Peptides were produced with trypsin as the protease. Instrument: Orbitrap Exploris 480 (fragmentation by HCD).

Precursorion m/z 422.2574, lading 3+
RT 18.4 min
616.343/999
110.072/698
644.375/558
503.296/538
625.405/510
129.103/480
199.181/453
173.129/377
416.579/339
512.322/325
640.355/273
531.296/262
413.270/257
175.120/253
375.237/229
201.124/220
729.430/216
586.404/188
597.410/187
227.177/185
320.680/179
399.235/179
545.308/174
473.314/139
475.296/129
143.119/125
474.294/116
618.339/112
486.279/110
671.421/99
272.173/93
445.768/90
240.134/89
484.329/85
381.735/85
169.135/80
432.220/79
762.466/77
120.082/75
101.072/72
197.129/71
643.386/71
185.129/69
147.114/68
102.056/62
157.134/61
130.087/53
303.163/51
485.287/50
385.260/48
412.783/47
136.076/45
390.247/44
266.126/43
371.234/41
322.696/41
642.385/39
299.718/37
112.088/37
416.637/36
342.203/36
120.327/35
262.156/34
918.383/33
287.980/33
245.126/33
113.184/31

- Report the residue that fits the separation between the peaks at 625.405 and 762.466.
  With a residue mass of 137.059, histidine (H) matches the gap of 137.061.

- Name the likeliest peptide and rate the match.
  RLEIIHQLSR
Match confidence: 0.99

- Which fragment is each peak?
  175.120: y1
375.237: y3
503.296: y4
640.355: y5
320.680: y5^2
399.235: b3
512.322: b4
625.405: b5
762.466: b6
381.735: b6^2
445.768: b7^2
245.126: y2-17
485.287: y4-18
484.329: a4
597.410: a5
416.579: precursor-17^3
101.072: imm. Q
102.056: imm. E
110.072: imm. H
112.088: imm. R-17